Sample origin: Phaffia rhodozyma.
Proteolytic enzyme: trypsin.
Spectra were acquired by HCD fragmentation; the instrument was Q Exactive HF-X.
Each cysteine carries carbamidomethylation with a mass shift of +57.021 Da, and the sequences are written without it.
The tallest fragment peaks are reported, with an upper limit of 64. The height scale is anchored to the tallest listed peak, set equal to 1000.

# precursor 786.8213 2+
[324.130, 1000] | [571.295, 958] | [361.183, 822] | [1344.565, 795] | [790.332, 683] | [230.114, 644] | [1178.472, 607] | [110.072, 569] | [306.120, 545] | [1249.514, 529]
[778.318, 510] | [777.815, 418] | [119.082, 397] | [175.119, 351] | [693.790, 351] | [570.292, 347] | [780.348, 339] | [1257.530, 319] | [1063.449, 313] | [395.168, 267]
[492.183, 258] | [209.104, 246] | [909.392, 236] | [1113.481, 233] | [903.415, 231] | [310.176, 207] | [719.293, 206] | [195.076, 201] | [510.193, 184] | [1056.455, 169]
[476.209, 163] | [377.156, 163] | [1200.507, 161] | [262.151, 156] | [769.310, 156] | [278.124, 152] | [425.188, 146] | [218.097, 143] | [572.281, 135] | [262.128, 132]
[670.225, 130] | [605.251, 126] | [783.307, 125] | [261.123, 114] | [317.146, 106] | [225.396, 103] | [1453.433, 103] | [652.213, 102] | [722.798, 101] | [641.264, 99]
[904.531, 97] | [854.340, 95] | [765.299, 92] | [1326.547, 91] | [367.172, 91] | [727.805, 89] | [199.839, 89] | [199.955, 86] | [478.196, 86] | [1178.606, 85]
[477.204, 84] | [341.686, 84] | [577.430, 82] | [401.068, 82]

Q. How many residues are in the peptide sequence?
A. Residue count: 14.

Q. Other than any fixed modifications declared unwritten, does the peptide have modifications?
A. No, nothing to report.

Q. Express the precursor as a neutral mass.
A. Mass (neutral) 1571.628 Da, computed as (m/z − 1.00728) × 2.

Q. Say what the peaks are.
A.
  175.119 y1
  361.183 y3
  476.209 y4
  605.251 y5
  719.293 y6
  790.332 y7
  903.415 y8
  1063.449 y9
  1178.472 y10
  1249.514 y11
  693.790 y12^2
  324.130 b3
  395.168 b4
  510.193 b5
  670.225 b6
  783.307 b7
  854.340 b8
  306.120 b3-18
  377.156 b4-18
  492.183 b5-18
  652.213 b6-18
  765.299 b7-18
  367.172 a4
  777.815 parent-18^2
  209.104 int(HA)
  110.072 imm. H
  778.318 parent-18^2 iso1

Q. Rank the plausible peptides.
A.
- EGHADCIANEDGER: very strong, 99%

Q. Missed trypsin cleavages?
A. The peptide contains none.

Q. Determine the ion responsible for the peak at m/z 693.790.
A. It is y12^2 at m/z 693.790: the last 12 residues (HADCIANEDGER), charge 2+.

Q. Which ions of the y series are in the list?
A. y1, y3, y4, y5, y6, y7, y8, y9, y10, y11 and y12.